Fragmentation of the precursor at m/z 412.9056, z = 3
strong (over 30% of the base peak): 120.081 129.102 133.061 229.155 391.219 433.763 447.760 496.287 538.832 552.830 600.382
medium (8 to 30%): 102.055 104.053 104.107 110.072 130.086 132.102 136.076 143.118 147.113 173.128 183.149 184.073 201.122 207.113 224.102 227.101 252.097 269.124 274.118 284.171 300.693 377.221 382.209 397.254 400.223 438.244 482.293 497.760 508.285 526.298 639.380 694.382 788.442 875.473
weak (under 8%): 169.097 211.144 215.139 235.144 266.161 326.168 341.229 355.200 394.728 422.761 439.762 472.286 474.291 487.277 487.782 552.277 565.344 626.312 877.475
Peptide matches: {"REERPLIPIN": "90%"}
PTMs: none | Elemental formula: C54H93N17O16 | Calculated mass: 1235.6986 Da | Intensity explained: 29% | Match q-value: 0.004 | From protein: Protein FAM171B (FAM171B, Q6P995) | Location: 817-826 | Protein's organism: Homo sapiens | Precursor neutral mass: 1235.695 Da
Identified fragments:
447.760,b(7)^2
133.061,y(1)
496.287,b(8)^2
552.830,b(9)^2
391.219,b(6)^2
102.055,immonium E
269.124,b(2)-NH3
382.209,b(6)-H2O^2
326.168,y(3)-NH3
487.782,b(8)-H2O^2 isotope
487.277,b(8)-H2O^2

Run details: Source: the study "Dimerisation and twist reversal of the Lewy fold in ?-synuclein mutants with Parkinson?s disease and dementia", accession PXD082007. Sample from Homo sapiens. Sample conditions: material: brain; extract: sarkosyl-insoluble fraction; method: label-free LC-MS/MS, Q Exactive Plus. Digestion: trypsin. These are HCD spectra.